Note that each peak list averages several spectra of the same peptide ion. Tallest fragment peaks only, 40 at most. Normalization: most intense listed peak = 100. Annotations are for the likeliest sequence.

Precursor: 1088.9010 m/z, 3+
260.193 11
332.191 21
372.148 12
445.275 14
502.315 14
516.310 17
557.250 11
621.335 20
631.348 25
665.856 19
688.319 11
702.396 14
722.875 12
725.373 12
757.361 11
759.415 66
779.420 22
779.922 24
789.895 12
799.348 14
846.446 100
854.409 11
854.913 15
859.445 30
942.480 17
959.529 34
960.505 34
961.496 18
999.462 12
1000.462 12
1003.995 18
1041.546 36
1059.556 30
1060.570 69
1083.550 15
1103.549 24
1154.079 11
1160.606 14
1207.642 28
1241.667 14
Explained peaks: 260.193 (y2), 332.191 (b3), 372.148 (internal EGGQ), 445.275 (b4), 502.315 (y4), 516.310 (b5), 702.396 (y6), 725.373 (y14++), 759.415 (y7), 789.895 (y15++), 846.446 (y8), 854.409 (y16++), 854.913 (y16++ isotope), 859.445 (b8), 942.480 (b9-H2O), 959.529 (y9), 1041.546 (b10-H2O), 1059.556 (b10), 1060.570 (y10), 1103.549 (y21++), 1160.606 (b11), 1207.642 (y11), 1241.667 (b12-H2O)
Call: FALLADDLTVTVANIEEGGQFTISGAEEILK [confident, 99%]
Mods: none
Explained intensity: 68%
Order taken from the database: F1-L3, D6-L8, T9-V10, V12-I15, G18-Q20, A26-E27, E28-I29, L30-K31

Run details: Source species: Zea mays. The method of fragmentation was CID.